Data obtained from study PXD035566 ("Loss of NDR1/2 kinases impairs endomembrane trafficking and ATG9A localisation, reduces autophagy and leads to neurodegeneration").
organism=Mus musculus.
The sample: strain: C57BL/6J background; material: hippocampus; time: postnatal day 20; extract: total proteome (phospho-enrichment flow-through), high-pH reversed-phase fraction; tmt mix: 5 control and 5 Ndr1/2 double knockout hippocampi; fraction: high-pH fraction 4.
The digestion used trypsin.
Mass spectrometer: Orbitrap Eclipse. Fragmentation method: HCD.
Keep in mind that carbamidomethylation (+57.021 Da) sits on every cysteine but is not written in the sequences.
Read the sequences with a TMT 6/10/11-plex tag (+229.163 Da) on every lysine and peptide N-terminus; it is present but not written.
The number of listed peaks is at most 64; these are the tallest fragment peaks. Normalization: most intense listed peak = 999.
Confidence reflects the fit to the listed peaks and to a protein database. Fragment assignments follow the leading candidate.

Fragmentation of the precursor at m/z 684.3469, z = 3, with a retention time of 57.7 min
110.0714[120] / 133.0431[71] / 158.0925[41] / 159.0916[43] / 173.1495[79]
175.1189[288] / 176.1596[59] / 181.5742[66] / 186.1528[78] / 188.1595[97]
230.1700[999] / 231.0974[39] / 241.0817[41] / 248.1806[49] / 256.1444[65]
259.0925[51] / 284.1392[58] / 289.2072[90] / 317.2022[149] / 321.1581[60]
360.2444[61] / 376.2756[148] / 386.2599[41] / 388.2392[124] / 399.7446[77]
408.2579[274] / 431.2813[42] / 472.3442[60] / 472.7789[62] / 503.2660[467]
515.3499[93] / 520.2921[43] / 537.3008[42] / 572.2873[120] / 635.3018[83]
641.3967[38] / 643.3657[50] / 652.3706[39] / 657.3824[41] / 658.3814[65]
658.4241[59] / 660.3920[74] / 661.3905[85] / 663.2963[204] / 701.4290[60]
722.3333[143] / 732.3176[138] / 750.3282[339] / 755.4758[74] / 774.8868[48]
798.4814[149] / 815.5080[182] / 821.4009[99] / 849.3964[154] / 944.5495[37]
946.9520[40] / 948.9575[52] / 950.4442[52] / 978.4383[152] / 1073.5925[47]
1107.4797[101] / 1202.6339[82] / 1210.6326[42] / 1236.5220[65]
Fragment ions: 133.0431: immonium C(cam); 158.0925: y1-NH3; 159.0916: immonium W; 175.1189: y1; 230.1700: cleaved tag; 231.0974: internal EE-CO; 241.0817: internal EE-H2O; 256.1444: internal PW-CO; 259.0925: internal EE; 284.1392: internal PW; 289.2072: a1; 317.2022: b1; 360.2444: a2; 388.2392: b2; 399.7446: y4-NH3++; 408.2579: y4++; 472.7789: y5++; 503.2660: b3; 515.3499: y2-NH3; 537.3008: y6++; 635.3018: a4; 641.3967: internal PWK; 663.2963: b4; 701.4290: y3-NH3; 722.3333: a5; 732.3176: b5-H2O; 750.3282: b5; 774.8868: y10++; 798.4814: y4-NH3; 815.5080: y4; 821.4009: a6; 849.3964: b6; 944.5495: y5; 950.4442: a7; 978.4383: b7; 1073.5925: y6; 1107.4797: b8; 1202.6339: y7; 1236.5220: b9
Peptide call: SADCSVEEEPWKR
Est. probability: 0.99
Elemental formula: C82[13C]8H141N21[15N]2O29S | Calculated mass: 2050.0195 Da | Precursor mass error: -0.3 ppm | Share of listed intensity explained: 76% | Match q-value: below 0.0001 | Source protein: Excitatory amino acid transporter 2 (Slc1a2, P43006)